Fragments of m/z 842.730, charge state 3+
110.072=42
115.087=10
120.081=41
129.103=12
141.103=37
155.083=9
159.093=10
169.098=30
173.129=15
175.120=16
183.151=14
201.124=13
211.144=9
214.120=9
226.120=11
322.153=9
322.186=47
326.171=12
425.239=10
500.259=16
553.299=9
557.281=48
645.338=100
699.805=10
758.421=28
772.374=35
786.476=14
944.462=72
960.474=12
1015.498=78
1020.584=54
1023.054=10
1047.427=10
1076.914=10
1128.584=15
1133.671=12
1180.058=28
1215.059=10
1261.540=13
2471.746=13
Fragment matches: 175.120 is y1, 500.259 is y6, 557.281 is y7, 772.374 is y9, 944.462 is y11, 1015.498 is y12, 1128.584 is y13, 1215.059 is y27++, 169.098 is b2, 226.120 is b3, 1261.540 is b14, 699.805 is b15++, 322.153 is b5-H2O, 141.103 is a2, 155.083 is internal GP, 110.072 is imm(H), 120.081 is imm(F)
Call: PAGGGGSTFEDAVDHLATASQGPGGGGR [0.90]
Molecular formula: C104H160N34O40
Matched intensity: 52%
Backbone bonds with an ion: 11 of 27
From protein: TBC1 domain family member 25 (TBC1D25, Q3MII6)
Protein positions: 473-500
Taxon: Homo sapiens
Precursor neutral mass: 2525.168 Da
Residues the ladder does not order: G4-D14, T18-A19, S20-Q21, P23-G27

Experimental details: Organism of origin: Homo sapiens. The proteins were cleaved with trypsin. Fragment ions were generated by HCD.